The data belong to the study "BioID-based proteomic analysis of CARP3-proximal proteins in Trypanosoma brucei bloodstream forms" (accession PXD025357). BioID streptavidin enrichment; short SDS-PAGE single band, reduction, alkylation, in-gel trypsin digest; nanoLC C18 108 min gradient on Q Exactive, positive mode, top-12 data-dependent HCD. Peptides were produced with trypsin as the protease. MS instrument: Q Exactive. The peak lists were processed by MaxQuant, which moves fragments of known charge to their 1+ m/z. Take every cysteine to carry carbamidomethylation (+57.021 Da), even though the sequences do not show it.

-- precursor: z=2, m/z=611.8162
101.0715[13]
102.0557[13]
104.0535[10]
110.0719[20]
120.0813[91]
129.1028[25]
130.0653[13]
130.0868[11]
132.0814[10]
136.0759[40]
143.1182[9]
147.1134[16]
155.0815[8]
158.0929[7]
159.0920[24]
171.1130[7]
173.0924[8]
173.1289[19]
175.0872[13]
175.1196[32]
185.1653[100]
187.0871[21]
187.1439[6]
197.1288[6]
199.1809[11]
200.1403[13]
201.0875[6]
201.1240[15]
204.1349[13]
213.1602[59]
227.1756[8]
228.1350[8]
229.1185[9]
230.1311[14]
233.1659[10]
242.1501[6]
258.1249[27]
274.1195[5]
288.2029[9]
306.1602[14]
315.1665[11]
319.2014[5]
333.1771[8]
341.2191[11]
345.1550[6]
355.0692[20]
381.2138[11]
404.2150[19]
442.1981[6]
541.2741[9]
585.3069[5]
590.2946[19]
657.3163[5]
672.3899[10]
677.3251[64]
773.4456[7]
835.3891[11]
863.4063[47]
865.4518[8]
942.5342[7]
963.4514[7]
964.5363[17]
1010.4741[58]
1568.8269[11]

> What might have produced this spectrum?
VLFWSWAEGK (confidence 0.99)

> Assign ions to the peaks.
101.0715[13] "?"
102.0557[13] "imm. E"
104.0535[10] "?"
110.0719[20] "?"
120.0813[91] "imm. F"
129.1028[25] "y1-H2O"
130.0653[13] "?"
130.0868[11] "y1-NH3"
132.0814[10] "?"
136.0759[40] "?"
143.1182[9] "?"
147.1134[16] "y1"
155.0815[8] "?"
158.0929[7] "?"
159.0920[24] "imm. W"
171.1130[7] "?"
173.0924[8] "int(AE-CO)"
173.1289[19] "?"
175.0872[13] "?"
175.1196[32] "?"
185.1653[100] "a2"
187.0871[21] "?"
187.1439[6] "?"
197.1288[6] "?"
199.1809[11] "?"
200.1403[13] "?"
201.0875[6] "int(AE)"
201.1240[15] "?"
204.1349[13] "y2"
213.1602[59] "b2"
227.1756[8] "?"
228.1350[8] "?"
229.1185[9] "?"
230.1311[14] "int(WA-CO)"
233.1659[10] "?"
242.1501[6] "?"
258.1249[27] "int(WA)"
274.1195[5] "int(WS)"
288.2029[9] "?"
306.1602[14] "?"
315.1665[11] "y3-H2O"
319.2014[5] "?"
333.1771[8] "y3"
341.2191[11] "?"
345.1550[6] "int(SWA)"
355.0692[20] "?"
381.2138[11] "?"
404.2150[19] "y4"
442.1981[6] "?"
541.2741[9] "?"
585.3069[5] "?"
590.2946[19] "y5"
657.3163[5] "?"
672.3899[10] "?"
677.3251[64] "y6"
773.4456[7] "?"
835.3891[11] "?"
863.4063[47] "y7"
865.4518[8] "?"
942.5342[7] "?"
963.4514[7] "?"
964.5363[17] "?"
1010.4741[58] "y8"
1568.8269[11] "?"

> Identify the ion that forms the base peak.
m/z 185.1653 corresponds to a2, i.e. the first 2 residues (VL), charge 1+, minus CO.

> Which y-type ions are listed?
y1, y2, y3, y4, y5, y6, y7 and y8.